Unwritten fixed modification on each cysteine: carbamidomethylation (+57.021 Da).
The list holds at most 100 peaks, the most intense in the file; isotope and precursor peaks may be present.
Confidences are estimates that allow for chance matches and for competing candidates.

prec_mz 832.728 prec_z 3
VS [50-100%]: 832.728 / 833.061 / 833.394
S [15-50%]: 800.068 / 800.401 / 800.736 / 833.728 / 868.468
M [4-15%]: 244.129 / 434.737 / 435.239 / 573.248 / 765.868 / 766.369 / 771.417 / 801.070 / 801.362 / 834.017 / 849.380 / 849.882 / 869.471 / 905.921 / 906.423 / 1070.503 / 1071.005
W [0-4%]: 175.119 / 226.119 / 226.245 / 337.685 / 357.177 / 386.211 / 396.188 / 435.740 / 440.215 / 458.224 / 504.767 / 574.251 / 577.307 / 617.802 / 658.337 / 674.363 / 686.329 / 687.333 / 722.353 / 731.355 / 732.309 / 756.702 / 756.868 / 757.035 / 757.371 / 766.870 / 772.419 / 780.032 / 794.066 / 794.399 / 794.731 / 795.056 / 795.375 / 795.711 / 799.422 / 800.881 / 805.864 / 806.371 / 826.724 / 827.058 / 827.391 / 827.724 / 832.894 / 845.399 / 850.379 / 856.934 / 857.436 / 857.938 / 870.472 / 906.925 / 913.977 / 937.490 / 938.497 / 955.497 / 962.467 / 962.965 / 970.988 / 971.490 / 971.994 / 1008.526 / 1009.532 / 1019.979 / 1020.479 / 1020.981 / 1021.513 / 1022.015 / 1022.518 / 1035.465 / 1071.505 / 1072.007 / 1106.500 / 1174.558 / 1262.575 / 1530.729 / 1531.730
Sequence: (ac)-ADKTDIISSSSDKAS(ph)PPPPSAFR (0.99)
Modified residues: acetylation on the N-terminus and phosphorylation on S15; Elemental formula: C104H167N28O41P; Backbone bonds with an ion: 15 of 22; Order not fixed by the main ion series: A1-D2, S9-D12, P19-F22
Identified fragments: y1 = 175.119 | int DK = 244.129 | y6++ = 337.685 | b3 = 357.177 | y7++ = 386.211 | y8++ = 434.737 | y8++ 13C = 435.239 | y8++ 13C2 = 435.740 | b4-H2O = 440.215 | b4 = 458.224 | y10-H3PO4++ = 504.767 | b5 = 573.248 | b5 13C = 574.251 | y5 = 577.307 | y11++ = 617.802 | a6 = 658.337 | y6 = 674.363 | b6 = 686.329 | b6 13C = 687.333 | b14-H2O++ = 722.353 | b14++ = 731.355 | y21+++ = 756.702 | y15-H3PO4++ = 756.868 | y21+++ 13C = 757.035 | y21+++ 13C2 = 757.371 | b15-H3PO4++ = 765.868 | b15-H3PO4++ 13C = 766.369 | b15-H3PO4++ 13C2 = 766.870 | y7 = 771.417 | y7 13C = 772.419 | b7 = 799.422 | parent-H3PO4+++ = 800.068 | parent-H3PO4+++ 13C = 800.401 | parent-H3PO4+++ 13C2 = 800.736 | parent-H3PO4+++ 13C3 = 801.070 | y15++ = 805.864 | y15++ 13C = 806.371 | parent-H2O+++ = 826.724 | parent-H2O+++ 13C = 827.058 | parent-H2O+++ 13C2 = 827.391 | parent-H2O+++ 13C3 = 827.724 | parent+++ = 832.728 | parent+++ 13C = 833.061 | parent+++ 13C2 = 833.394 | parent+++ 13C3 = 833.728 | y16++ = 849.380 | y16++ 13C = 849.882 | y16++ 13C2 = 850.379 | y17-H3PO4++ = 856.934 | y17-H3PO4++ 13C = 857.436 | y17-H3PO4++ 13C2 = 857.938 | y8 = 868.468 | y8 13C = 869.471 | y8 13C2 = 870.472 | y17++ = 905.921 | y17++ 13C = 906.423 | y17++ 13C2 = 906.925 | y9-H3PO4 = 937.490 | y9-H3PO4 13C = 938.497 | y18++ = 962.467 | y18++ 13C = 962.965 | y19-H3PO4++ = 970.988 | y19-H3PO4++ 13C = 971.490 | y19-H3PO4++ 13C2 = 971.994 | y10-H3PO4 = 1008.526 | y10-H3PO4 13C = 1009.532 | y19++ = 1019.979 | y19++ 13C = 1020.479 | y19++ 13C2 = 1020.981 | y20-H3PO4++ = 1021.513 | y20-H3PO4++ 13C = 1022.015 | y20-H3PO4++ 13C2 = 1022.518 | y9 = 1035.465 | y20++ = 1070.503 | y20++ 13C = 1071.005 | y20++ 13C2 = 1071.505 | y20++ 13C3 = 1072.007 | y10 = 1106.500 | b12 = 1262.575 | b15-H3PO4 = 1530.729 | b15-H3PO4 13C = 1531.730

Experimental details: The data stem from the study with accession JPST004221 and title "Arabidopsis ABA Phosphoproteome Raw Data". This sample is of Arabidopsis thaliana origin. Sample conditions: strain: Col-0; genotype: wild type; material: root; treatment: abscisic acid (ABA); dose: 50 µM; time: 0 min; extract: phosphopeptide enrichment (HAMMOC). Protein cleavage by trypsin. Measured on Q Exactive (HCD).